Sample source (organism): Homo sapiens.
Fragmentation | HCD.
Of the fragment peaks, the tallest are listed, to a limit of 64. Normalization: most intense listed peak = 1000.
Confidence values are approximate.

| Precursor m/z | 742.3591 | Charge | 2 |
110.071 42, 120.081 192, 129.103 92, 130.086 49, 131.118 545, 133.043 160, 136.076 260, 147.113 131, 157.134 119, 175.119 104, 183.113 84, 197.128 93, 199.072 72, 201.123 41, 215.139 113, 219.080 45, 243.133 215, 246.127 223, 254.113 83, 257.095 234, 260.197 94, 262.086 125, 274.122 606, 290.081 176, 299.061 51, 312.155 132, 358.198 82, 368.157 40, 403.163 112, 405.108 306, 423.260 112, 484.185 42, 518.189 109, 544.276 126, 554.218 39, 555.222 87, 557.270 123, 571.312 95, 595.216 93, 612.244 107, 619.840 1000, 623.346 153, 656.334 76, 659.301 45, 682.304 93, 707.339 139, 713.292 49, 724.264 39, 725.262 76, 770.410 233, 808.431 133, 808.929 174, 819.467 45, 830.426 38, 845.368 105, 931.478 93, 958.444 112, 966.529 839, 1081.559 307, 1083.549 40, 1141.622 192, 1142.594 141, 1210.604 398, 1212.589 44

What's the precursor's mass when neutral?
Take the m/z, subtract 1.00728, multiply what remains by 2, and you get 1482.704 Da.

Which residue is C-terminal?
K (lysine).

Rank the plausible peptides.
LC[Carbamidomethyl]EDPVFAEYIK
P(correct): 99%

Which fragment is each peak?
mz,ion
147.113,y1
260.197,y2
423.260,y3
623.346,y5
770.410,y6
966.529,y8
1081.559,y9
1210.604,y10
274.122,b2
403.163,b3
518.189,b4
129.103,y1-H2O
130.086,y1-NH3
246.127,a2
312.155,int. DPV
405.108,int. C[Carbamidomethyl]ED
544.276,int. PVFAE
707.339,int. PVFAEY
120.081,immonium F
133.043,immonium C(cam)
136.076,immonium Y

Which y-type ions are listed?
y1, y2, y3, y5, y6, y8, y9 and y10.